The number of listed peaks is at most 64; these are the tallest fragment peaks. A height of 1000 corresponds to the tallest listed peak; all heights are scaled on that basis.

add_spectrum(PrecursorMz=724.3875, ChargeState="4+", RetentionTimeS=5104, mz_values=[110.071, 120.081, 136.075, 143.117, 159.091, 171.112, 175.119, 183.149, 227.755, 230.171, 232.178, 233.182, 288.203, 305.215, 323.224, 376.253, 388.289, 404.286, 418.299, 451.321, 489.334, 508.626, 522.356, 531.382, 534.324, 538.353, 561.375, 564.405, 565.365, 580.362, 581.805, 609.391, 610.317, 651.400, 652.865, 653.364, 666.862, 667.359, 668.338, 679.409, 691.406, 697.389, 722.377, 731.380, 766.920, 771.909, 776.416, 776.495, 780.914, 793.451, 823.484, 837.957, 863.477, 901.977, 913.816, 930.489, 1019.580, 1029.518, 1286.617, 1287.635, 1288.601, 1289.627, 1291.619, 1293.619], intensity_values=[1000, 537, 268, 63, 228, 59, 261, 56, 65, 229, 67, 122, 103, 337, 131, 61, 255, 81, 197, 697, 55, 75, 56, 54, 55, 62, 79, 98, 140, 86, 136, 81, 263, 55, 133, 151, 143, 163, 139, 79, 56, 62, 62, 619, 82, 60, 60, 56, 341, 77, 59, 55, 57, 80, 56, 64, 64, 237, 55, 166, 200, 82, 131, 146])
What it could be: {"[TMTpro]-ELYLSHN[Deamidated]GIEVIEGLENNNK[TMTpro]": "95%"}
Chemical formula: C115[13C]14H206N28[15N]4O42; Monoisotopic mass: 2893.5318 Da; Matched intensity: 48%; Protein: Protein phosphatase 1 regulatory subunit 7 (PPP1R7, Q15435); Species: Homo sapiens; Observed mass: 2893.521 Da
Annotated peaks: imm H 110.071, imm Y 136.075, GI-28 internal 143.117, GI internal 171.112, whole tag 305.215, y1 451.321, y2 565.365, b7^2 581.805, b8^2 610.317, b9^2 666.862, b9^2 iso1 667.359, y3 679.409, b10-18^2 722.377, b10^2 731.380, b11-18^2 771.909, y4-17 776.416, b11^2 780.914, y4 793.451, b4 823.484, b13^2 901.977, b14^2 930.489

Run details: The sample was taken from Homo sapiens. Recorded for this sample: material: cells. Protein digestion was performed with trypsin. Peptides were fragmented with HCD.